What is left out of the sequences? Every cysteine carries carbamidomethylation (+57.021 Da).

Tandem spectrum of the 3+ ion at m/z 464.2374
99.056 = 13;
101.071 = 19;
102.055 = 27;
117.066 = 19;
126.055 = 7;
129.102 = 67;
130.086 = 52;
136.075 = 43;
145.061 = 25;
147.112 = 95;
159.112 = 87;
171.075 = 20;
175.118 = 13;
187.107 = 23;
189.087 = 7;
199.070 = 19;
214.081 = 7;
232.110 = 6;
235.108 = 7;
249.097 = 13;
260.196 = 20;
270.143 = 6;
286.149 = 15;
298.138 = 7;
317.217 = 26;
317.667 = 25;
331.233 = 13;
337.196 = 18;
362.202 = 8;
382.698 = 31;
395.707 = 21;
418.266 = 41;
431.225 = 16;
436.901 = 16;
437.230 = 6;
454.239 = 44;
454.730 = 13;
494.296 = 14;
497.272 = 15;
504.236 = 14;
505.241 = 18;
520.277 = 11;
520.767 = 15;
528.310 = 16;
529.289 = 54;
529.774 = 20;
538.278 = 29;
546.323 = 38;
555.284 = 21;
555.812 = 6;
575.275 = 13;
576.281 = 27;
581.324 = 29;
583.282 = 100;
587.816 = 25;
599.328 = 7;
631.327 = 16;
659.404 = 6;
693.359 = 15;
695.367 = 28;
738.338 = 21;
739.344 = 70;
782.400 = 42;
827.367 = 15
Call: ESVREPM[+15.9949]QTGIK
Estimated confidence: 0.99
Alternative assignments: none in contention
Formula: C57H99N17O21S
Theoretical neutral mass: 1389.6922 Da
Matched intensity: 53%
Bonds covered: 10 of 11
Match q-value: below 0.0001
Protein's organism: Nasonia vitripennis
Neutral mass: 1389.690 Da
Order not fixed by the main ion series: R4-E5
Peak annotations: 147.112 (y1); 260.196 (y2); 317.217 (y3); 159.112 (y3²⁺); 418.266 (y4); 546.323 (y5); 693.359 (y6); 395.707 (y7²⁺); 538.278 (y9²⁺); 587.816 (y10²⁺); 631.327 (y11²⁺); 129.102 (y1-H2O); 130.086 (y1-NH3); 528.310 (y5-H2O); 555.812 (y10-CH4SO²⁺); 599.328 (y11-CH4SO²⁺); 199.070 (b2-H2O); 298.138 (b3-H2O); 454.239 (b4-H2O); 583.282 (b5-H2O); 827.367 (b7-H2O); 102.055 (a1); 189.087 (a2); 187.107 (SV internal); 286.149 (RE internal); 101.071 (imm Q)

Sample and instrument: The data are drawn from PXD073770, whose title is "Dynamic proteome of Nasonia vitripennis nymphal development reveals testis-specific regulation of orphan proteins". Organism of origin: Nasonia vitripennis. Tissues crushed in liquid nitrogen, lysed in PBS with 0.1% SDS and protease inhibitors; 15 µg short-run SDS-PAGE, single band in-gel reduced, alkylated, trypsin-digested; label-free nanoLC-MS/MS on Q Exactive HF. Digestion protease: trypsin. Analysis was carried out on Q Exactive HF.